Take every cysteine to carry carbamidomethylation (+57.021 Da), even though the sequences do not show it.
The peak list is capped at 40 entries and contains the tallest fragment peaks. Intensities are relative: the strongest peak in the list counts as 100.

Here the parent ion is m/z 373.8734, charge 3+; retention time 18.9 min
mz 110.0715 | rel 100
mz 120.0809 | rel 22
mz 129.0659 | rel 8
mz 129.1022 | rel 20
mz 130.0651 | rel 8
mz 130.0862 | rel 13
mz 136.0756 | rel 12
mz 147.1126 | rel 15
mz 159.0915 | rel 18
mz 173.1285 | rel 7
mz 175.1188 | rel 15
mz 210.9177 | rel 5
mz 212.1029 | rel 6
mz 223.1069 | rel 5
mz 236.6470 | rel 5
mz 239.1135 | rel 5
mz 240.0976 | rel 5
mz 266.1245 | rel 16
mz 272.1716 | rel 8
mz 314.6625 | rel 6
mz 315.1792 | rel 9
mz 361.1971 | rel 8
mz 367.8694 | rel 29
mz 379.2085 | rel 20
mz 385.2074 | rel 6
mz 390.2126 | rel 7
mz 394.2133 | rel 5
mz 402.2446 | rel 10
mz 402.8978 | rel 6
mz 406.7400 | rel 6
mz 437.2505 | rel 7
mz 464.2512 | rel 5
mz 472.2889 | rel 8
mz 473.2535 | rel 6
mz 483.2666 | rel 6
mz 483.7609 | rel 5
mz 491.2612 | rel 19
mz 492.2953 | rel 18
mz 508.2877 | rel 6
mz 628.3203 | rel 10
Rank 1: HQIIHTGWK
Confidence: near certain
Modified residues: none | Calculated monoisotopic mass: 1118.5985 Da | Backbone bonds with an ion: 7 of 8 | Taxon: Homo sapiens | Observed mass: 1118.598 Da
Annotated peaks:
147.11	y1
390.21	y3
491.26	y4
628.32	y5
314.66	y5++
266.12	b2
379.21	b3
492.30	b4
315.18	b5++
394.21	b7++
129.10	y1-H2O
130.09	y1-NH3
473.25	y4-H2O
483.27	y8-NH3++
361.20	b3-H2O
385.21	b7-H2O++
367.87	precursor-H2O+++
239.11	int(HT)
110.07	immonium H
159.09	immonium W

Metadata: The sample originates from Homo sapiens. Recorded for this sample: strain: U2OS; material: cells; method: Q Exactive HF. Digestion enzyme: trypsin. For these spectra the fragmentation method was HCD.